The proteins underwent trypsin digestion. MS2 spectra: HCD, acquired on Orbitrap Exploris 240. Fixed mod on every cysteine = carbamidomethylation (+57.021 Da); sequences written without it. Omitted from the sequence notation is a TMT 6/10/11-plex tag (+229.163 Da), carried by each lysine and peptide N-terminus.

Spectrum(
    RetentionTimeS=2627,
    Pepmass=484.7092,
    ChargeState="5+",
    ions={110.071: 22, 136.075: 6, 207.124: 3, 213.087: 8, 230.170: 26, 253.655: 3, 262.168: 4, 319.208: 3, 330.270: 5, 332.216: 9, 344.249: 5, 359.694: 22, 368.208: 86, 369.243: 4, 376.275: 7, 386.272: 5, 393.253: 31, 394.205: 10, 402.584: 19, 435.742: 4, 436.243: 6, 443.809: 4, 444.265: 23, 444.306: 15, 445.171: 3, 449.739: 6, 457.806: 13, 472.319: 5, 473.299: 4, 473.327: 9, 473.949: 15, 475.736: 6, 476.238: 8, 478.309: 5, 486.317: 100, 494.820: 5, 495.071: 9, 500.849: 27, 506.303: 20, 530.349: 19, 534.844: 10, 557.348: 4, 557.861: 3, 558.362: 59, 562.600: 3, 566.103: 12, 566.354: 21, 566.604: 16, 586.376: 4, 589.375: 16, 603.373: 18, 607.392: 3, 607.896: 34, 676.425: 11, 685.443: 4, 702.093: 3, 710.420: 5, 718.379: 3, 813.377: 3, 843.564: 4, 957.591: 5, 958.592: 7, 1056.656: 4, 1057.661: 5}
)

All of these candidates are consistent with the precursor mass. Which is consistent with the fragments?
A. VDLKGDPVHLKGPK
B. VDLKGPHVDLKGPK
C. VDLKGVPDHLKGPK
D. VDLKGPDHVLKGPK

B, which is VDLKGPHVDLKGPK. In terms of matched b and y ions, the counts are 11 for A, 17 for B, 11 for C and 13 for D.

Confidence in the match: confident, 99%
Annotated peaks: imm(H) = 110.071 | tag ion = 230.170 | y1 = 376.275 | b7(3+) = 402.584 | b2 = 444.265 | y4(2+) = 444.306 | b4(2+) = 457.806 | y2 = 473.327 | b9(3+) = 473.949 | b5(2+) = 486.317 | y5(2+) = 500.849 | y3 = 530.349 | b6(2+) = 534.844 | b3 = 557.348 | y6(2+) = 558.362 | int(DLK) = 586.376 | b7(2+) = 603.373 | y7(2+) = 607.896 | y8(2+) = 676.425 | int(VDLK) = 685.443 | b9(2+) = 710.420